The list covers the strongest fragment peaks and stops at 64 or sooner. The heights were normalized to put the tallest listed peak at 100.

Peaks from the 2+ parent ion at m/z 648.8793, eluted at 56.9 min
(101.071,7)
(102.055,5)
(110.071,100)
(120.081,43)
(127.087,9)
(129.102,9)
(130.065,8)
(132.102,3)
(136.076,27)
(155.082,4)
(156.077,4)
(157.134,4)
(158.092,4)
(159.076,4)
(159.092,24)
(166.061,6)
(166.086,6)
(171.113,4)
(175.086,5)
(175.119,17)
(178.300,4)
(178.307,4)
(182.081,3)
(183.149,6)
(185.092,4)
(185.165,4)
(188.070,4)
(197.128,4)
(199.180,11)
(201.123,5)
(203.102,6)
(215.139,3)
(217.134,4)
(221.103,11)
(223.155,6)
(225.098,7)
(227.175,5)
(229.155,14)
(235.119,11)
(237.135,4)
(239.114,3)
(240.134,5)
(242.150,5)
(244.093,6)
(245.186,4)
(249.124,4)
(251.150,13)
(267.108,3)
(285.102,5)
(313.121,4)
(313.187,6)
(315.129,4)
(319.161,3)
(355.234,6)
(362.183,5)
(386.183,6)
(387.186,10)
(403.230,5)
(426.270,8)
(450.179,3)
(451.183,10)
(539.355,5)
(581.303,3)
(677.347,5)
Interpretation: ILQALQDQAAIL (0.80)
Neutral mass: 1295.744 Da
Peak identities:
101.07 → Imm-Q
132.10 → y_1
199.18 → a_2
227.18 → b_2
245.19 → y_2
355.23 → b_3
426.27 → b_4
539.36 → b_5

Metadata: In terms of species, the sample is from Scylla paramamosain. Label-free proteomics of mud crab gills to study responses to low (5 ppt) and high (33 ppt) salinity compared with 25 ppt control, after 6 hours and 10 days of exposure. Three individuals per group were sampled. Gill proteins extracted with 8 M urea and sonication, cleaned up, separated by SDS-PAGE in five fractions, in-gel trypsin digestion, fractions pooled; C18 nanoLC with 194 min gradient on Orbitrap Fusion Lumos, DDA HCD; MaxQuant LFQ. The peptides come from proteins digested with trypsin. Data were collected with HCD fragmentation on Orbitrap Fusion Lumos.